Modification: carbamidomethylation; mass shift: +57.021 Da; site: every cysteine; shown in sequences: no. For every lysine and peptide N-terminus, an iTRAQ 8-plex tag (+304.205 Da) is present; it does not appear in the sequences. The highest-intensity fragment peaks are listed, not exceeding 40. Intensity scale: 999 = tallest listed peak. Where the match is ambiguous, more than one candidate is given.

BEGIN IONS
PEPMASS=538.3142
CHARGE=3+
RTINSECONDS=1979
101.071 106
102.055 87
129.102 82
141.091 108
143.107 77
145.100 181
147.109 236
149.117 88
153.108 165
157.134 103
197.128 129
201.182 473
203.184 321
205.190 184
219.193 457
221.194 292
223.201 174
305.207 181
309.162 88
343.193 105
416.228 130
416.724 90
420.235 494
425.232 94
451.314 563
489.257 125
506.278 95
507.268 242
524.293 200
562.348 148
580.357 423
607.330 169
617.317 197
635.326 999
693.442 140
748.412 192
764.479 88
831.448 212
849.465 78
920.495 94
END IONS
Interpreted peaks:
m/z 101.071: Imm-Q
m/z 102.055: Imm-E
m/z 343.193: QIT internal
m/z 420.235: b1
m/z 451.314: y1
m/z 489.257: b2-18
m/z 507.268: b2
m/z 562.348: y2-18
m/z 580.357: y2
m/z 607.330: a3
m/z 617.317: b3-18
m/z 635.326: b3
m/z 693.442: y3
m/z 748.412: b4
m/z 764.479: y4
m/z 831.448: b5-18
m/z 849.465: b5
m/z 920.495: b6
Possible identities:
* DSQITAIEK - 0.99
Molecular formula: C56[13C]14H121N17[15N]2O23
Bond coverage: 8 of 8
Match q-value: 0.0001
Precursor neutral mass: 1611.921 Da
Order not shown by the fragments: none

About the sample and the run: The sample was taken from Capra hircus. Conditions of this sample: strain: Anhui white goat; material: ovary; itraq mix: prepubertal and pubertal ovaries. Cleaved with trypsin. Acquired on Q Exactive HF.